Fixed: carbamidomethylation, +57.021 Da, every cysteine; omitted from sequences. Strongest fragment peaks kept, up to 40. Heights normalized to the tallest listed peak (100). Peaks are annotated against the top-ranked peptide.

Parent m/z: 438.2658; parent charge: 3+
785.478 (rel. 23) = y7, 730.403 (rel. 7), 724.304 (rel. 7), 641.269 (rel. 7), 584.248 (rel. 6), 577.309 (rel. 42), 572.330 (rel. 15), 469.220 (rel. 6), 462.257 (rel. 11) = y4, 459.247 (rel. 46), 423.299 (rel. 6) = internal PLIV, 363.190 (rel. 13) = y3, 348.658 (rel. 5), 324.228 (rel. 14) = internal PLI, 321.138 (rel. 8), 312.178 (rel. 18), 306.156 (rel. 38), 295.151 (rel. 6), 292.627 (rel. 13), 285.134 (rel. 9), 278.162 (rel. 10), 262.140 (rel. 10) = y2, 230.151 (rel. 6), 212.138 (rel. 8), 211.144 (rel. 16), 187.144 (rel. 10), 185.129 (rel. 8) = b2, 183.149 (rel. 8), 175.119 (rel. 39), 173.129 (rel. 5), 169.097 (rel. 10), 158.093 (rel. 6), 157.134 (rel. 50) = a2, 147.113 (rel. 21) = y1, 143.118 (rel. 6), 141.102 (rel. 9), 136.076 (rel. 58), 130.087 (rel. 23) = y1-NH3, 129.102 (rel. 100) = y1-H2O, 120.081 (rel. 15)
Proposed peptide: ALGGTKPLIVTDK (confidence 99%)
Modified residues: none; Molecular formula: C59H105N15O18; Calculated monoisotopic mass: 1311.7762 Da; Observed mass: 1311.776 Da; Residues the ladder does not order: A1-L2, G3-K6, P7-I9

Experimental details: Proteolysis: trypsin. Spectra from Q Exactive, fragmentation method HCD.